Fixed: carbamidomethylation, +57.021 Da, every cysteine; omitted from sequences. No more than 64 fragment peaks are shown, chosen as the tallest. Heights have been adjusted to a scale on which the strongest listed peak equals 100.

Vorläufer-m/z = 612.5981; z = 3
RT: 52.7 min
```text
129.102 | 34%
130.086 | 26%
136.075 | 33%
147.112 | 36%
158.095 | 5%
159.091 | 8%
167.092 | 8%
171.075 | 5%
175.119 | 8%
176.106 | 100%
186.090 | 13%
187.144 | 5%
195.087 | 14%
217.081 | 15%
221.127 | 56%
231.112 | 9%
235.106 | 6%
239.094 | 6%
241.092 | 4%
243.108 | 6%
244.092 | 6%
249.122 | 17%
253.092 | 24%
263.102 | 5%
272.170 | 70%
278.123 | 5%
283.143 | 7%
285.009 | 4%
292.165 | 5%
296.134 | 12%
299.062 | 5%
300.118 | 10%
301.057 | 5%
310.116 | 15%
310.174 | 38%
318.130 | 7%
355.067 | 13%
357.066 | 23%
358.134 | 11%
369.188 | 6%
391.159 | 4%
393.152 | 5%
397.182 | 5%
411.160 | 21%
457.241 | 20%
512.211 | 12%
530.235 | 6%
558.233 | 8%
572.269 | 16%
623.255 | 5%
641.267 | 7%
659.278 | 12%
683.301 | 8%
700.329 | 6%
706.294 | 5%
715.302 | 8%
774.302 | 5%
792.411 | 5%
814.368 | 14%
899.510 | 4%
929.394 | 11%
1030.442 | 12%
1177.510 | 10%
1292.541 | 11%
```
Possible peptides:
1. FTTGHDFTDNQDFYK [firm]
Modified residues: none
Chemical formula: C83H110N20O28
Calculated mass: 1834.7798 Da
Mass error: -4.0 ppm
From protein: Uncharacterized protein (NITMOv2_1266, A0A0K2G9Z6)
Taxon: Nitrospira moscoviensis
Assigned peaks:
```text
129.102 | 34% (y1-H2O)
130.086 | 26% (y1-NH3)
136.075 | 33% (Imm-Y)
147.112 | 36% (y1)
158.095 | 5% (unknown)
159.091 | 8% (unknown)
167.092 | 8% (unknown)
171.075 | 5% (unknown)
175.119 | 8% (unknown)
176.106 | 100% (unknown)
186.090 | 13% (unknown)
187.144 | 5% (unknown)
195.087 | 14% (unknown)
217.081 | 15% (unknown)
221.127 | 56% (a2)
231.112 | 9% (b2-H2O)
235.106 | 6% (unknown)
239.094 | 6% (unknown)
241.092 | 4% (unknown)
243.108 | 6% (unknown)
244.092 | 6% (unknown)
249.122 | 17% (b2)
253.092 | 24% (unknown)
263.102 | 5% (unknown)
272.170 | 70% (unknown)
278.123 | 5% (y4-NH3^2)
283.143 | 7% (unknown)
285.009 | 4% (unknown)
292.165 | 5% (y2-H2O)
296.134 | 12% (TGH internal)
299.062 | 5% (unknown)
300.118 | 10% (unknown)
301.057 | 5% (unknown)
310.116 | 15% (unknown)
310.174 | 38% (y2)
318.130 | 7% (unknown)
355.067 | 13% (unknown)
357.066 | 23% (unknown)
358.134 | 11% (DNQ internal)
369.188 | 6% (unknown)
391.159 | 4% (QDF internal)
393.152 | 5% (unknown)
397.182 | 5% (TTGH internal)
411.160 | 21% (TGHD internal)
457.241 | 20% (y3)
512.211 | 12% (unknown)
530.235 | 6% (unknown)
558.233 | 8% (unknown)
572.269 | 16% (y4)
623.255 | 5% (unknown)
641.267 | 7% (b6-H2O)
659.278 | 12% (b6)
683.301 | 8% (y5-NH3)
700.329 | 6% (y5)
706.294 | 5% (y11-H2O^2)
715.302 | 8% (y11^2)
774.302 | 5% (unknown)
792.411 | 5% (unknown)
814.368 | 14% (y6)
899.510 | 4% (unknown)
929.394 | 11% (y7)
1030.442 | 12% (y8)
1177.510 | 10% (y9)
1292.541 | 11% (y10)
```

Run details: Sample source (organism): Nitrospira moscoviensis. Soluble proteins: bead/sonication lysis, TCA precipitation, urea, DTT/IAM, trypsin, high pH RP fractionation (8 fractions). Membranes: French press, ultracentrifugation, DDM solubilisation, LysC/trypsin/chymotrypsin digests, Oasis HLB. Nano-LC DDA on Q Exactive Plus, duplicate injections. Sample details: run type: fraction series; strain: M-1; genome: NZ_CP011801.1; material: cells; medium: NOB mineral salts medium with nitrite; setting: membrane bioreactor, steady state; extract: soluble protein fraction, high pH reversed-phase fractionated; fraction: high pH fraction 8. Digestion protease: trypsin.